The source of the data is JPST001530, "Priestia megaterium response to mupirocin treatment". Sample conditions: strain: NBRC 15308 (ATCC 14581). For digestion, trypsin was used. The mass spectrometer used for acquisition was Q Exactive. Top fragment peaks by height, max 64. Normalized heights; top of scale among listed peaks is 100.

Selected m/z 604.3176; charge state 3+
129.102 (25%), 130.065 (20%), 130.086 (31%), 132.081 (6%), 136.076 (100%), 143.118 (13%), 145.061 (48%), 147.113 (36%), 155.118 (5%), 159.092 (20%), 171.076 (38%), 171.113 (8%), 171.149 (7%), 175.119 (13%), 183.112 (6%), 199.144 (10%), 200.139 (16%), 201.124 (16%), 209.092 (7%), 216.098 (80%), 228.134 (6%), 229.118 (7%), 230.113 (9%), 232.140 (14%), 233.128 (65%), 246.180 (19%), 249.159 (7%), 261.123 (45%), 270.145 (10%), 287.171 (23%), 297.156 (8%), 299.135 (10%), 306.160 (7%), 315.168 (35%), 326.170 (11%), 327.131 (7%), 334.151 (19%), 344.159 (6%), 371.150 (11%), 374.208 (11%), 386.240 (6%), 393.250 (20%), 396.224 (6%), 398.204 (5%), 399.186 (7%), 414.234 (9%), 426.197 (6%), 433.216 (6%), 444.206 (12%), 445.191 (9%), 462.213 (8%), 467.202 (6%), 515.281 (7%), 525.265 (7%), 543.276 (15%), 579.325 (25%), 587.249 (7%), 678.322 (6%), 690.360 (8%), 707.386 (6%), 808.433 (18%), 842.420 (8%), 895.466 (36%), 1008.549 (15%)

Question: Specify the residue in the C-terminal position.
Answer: K, that is, lysine.

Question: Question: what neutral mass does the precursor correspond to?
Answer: 1809.931 Da, where the mass equals 3 times (m/z − 1.00728).

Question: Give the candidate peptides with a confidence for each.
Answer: SGAVVEPYLSTQWFVK - 0.99

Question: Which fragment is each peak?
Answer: 136.076 [immonium Y], 216.098 [b3+], 233.128 [internal-PY-CO], 145.061 [b2+], 261.123 [internal-PY], 895.466 [y7+], 147.113 [y1+], 315.168 [b4+], 130.086 [y1-NH3+], 579.325 [y4+], 129.102 [y1-H2O+], 287.171 [a4+], 159.092 [immonium W], 393.250 [y3+], 246.180 [y2+], 808.433 [y6+], 201.124 [internal-LS], 543.276 [b6+], 1008.549 [y8+], 143.118 [internal-AV-CO], 374.208 [internal-PYL], 326.170 [internal-VEP], 199.144 [internal-VV], 414.234 [b5+], 230.113 [internal-TQ], 171.113 [internal-AV], 462.213 [internal-QWF], 297.156 [b4-H2O+], 690.360 [y5-NH3+], 171.149 [internal-VV-CO], 515.281 [a6+], 525.265 [b6-H2O+], 229.118 [internal-VE], 386.240 [a5+], 707.386 [y5+], 228.134 [internal-GAV], 396.224 [b5-H2O+], 183.112 [internal-LS-H2O]

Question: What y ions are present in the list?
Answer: y1, y2, y3, y4, y5, y6, y7 and y8.

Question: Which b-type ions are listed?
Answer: b2, b3, b4, b5 and b6.

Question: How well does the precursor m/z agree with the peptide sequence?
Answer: +0.5 ppm, based on a calculated m/z of 604.3173.

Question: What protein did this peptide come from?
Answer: Valine--tRNA ligase (valS, A0A0B6APW8), residues 352 to 367.